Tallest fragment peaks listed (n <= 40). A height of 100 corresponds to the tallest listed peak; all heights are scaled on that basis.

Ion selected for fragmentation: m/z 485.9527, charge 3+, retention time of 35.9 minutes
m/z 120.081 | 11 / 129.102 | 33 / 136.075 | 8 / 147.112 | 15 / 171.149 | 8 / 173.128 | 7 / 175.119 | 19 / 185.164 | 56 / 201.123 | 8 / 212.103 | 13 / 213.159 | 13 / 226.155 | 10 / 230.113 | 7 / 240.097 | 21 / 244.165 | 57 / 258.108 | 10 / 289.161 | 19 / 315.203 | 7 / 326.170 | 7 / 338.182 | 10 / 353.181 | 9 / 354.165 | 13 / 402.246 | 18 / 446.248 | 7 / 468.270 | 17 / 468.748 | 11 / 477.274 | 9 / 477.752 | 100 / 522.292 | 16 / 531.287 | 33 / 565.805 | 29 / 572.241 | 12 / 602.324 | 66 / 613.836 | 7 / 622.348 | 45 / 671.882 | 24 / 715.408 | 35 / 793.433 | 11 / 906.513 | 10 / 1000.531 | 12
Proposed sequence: LVISHIQVNHAPK (confident)
Theoretical neutral mass: 1454.8358 Da; Intensity explained: 42%; Bond coverage: 9 of 12; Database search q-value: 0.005; Protein: Large ribosomal subunit protein uL22 (RPL17B, Q59TE0); Location: 112-124; Organism: Candida albicans; Order not shown by the fragments: Q7-H10
Ions assigned: 147.112 y1 +K | 244.165 y2 +P | 315.203 y3 +A | 793.433 y7 | 906.513 y8 +I | 522.292 y9^2 +H | 565.805 y10^2 +S | 622.348 y11^2 +I | 671.882 y12^2 +V | 213.159 b2 +LV | 129.102 y1-H2O | 226.155 y2-H2O | 613.836 y11-NH3^2 | 185.164 a2 | 338.182 internal ISH
Likely co-fragmented peptide: QEIAEINR/2 at m/z 486.76, with 175.119 y1 | 258.108 b2 | 289.161 y2 | 402.246 y3 | 531.287 y4 | 602.324 y5 | 715.408 y6

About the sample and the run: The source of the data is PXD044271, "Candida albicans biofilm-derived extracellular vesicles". The sample was prepared from Candida albicans. The sample: strain: SC5314; material: biofilm-derived extracellular vesicles; medium: RPMI 1640 with HEPES; time: 48 h biofilm growth. Enzyme: trypsin. Tandem mass spectra were obtained on Q Exactive HF.